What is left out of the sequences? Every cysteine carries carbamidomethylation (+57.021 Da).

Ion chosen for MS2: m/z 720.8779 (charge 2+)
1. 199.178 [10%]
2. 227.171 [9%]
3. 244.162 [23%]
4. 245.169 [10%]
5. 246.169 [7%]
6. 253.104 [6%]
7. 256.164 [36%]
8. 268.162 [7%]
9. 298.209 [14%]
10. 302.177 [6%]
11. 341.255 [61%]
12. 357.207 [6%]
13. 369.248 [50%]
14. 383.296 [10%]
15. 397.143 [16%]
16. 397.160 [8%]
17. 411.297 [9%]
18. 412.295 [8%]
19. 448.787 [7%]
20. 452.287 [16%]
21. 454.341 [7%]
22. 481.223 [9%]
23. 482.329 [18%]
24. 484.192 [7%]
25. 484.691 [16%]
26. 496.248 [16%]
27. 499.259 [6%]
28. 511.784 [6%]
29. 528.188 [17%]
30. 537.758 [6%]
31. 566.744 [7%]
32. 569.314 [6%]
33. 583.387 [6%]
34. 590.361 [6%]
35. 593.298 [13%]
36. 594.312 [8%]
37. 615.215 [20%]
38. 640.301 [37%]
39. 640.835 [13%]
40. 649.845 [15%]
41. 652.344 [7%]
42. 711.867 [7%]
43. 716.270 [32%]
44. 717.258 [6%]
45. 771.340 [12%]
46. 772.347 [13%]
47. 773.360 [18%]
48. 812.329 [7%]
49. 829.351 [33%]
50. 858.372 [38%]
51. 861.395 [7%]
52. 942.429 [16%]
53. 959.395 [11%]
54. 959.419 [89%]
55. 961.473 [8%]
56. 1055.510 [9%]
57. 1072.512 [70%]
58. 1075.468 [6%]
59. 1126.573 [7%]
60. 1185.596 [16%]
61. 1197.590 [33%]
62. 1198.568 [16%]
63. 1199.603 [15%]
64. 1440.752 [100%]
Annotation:
  244.16 y2 +PK
  496.25 y4 +HD
  640.30 y6 +SG
  771.34 y7 +M
  858.37 y8 +S
  959.42 y9 +T
  1072.51 y10 +L
  1185.60 y11 +L
  593.30 y11²⁺
  649.85 y12²⁺ +L
  256.16 b3 +AAL
  369.25 b4 +L
  482.33 b5 +L
  1197.59 b12
  640.84 y12-H2O²⁺
  341.26 a4
  711.87 precursor-H2O²⁺
  1440.75 precursor
  298.21 int(ALL)
  397.14 int(SGHD)
  411.30 int(ALLL)
Candidate: AALLLTSMSGHDPK - very high
Molecular formula: C62H105N17O20S; Theoretical neutral mass: 1439.7442 Da; Share of listed intensity explained: 61%; Taxon: Caulobacter vibrioides; Neutral mass: 1439.741 Da

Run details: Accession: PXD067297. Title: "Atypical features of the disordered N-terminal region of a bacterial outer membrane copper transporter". Sample: Caulobacter vibrioides NA1000. Experimental condition: strain: NA1000; medium: PYE. The sample was digested using trypsin. Instrument: timsTOF Pro.